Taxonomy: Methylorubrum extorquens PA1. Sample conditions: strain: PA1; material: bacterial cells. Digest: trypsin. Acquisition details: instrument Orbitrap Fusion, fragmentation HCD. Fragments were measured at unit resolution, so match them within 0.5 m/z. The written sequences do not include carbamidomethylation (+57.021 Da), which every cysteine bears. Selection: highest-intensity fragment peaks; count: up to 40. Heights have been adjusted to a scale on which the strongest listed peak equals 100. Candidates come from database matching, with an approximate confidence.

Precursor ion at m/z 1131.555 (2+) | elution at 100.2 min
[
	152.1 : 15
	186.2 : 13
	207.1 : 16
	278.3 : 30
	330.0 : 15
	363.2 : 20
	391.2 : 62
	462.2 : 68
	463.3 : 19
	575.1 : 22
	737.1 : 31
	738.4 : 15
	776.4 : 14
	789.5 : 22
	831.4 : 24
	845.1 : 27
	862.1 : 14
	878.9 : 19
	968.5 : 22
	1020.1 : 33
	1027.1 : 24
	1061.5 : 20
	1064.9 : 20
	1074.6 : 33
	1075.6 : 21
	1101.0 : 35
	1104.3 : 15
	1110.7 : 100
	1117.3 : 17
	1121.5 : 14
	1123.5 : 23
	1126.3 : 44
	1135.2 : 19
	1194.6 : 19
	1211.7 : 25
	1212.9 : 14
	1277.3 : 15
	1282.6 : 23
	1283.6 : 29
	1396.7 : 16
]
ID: (carb)-YALALYELAHDQGQVDDVAK [0.90]
Modified residues: carbamylation on the N-terminus
Formula: C100H152N26O34
Calculated monoisotopic mass: 2261.0964 Da
Cleavages seen: 10 of 19
Observed mass: 2261.095 Da
Labelled peaks:
mz,ion
831.4,y8
1074.6,y10 +DQ
1211.7,y11 +H
1282.6,y12 +A
207.1,b1 +(carb)-Y
278.3,b2 +A
391.2,b3 +L
462.2,b4 +A
575.1,b5 +L
738.4,b6 +Y
1194.6,y11-17
363.2,a3
463.3,b4 isotope
1075.6,y10 isotope